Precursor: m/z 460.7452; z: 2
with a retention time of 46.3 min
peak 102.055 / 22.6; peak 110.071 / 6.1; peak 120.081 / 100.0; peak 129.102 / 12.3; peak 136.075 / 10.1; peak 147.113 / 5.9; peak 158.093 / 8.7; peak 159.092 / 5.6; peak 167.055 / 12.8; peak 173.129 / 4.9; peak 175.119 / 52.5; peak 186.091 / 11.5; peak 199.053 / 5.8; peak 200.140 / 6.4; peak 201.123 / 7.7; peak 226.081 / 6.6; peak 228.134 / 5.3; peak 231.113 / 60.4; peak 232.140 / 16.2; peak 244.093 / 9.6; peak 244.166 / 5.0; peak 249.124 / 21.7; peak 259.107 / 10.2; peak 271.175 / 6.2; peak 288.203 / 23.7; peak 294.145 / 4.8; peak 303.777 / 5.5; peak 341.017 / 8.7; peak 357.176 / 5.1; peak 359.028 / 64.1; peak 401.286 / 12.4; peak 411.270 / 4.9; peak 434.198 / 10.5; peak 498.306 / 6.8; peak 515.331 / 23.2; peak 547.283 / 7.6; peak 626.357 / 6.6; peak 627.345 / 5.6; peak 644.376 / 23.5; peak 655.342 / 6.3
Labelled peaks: y1 +R at 175.119, y2 +L at 288.203, y3 +I at 401.286, y4 +N at 515.331, y5 +E at 644.376, y1-NH3 at 158.093, y2-NH3 at 271.175, y4-NH3 at 498.306, y5-H2O at 626.357, y5-NH3 at 627.345, b2-H2O at 259.107, a1 at 102.055, a2 at 249.124, int NI-CO at 200.140, int EN-H2O at 226.081, int NI at 228.134, int EN at 244.093, int ENI at 357.176, imm F at 120.081
Call: EFENILR
P(correct): 98%
Elemental formula: C41H65N11O13
Calculated monoisotopic mass: 919.4763 Da
Matched intensity: 56%
Taxon: Drosophila melanogaster

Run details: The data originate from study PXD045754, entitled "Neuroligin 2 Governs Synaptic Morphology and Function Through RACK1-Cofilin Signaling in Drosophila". The sample was obtained from Drosophila melanogaster. Digested with trypsin. Run on Q Exactive, fragmented with HCD.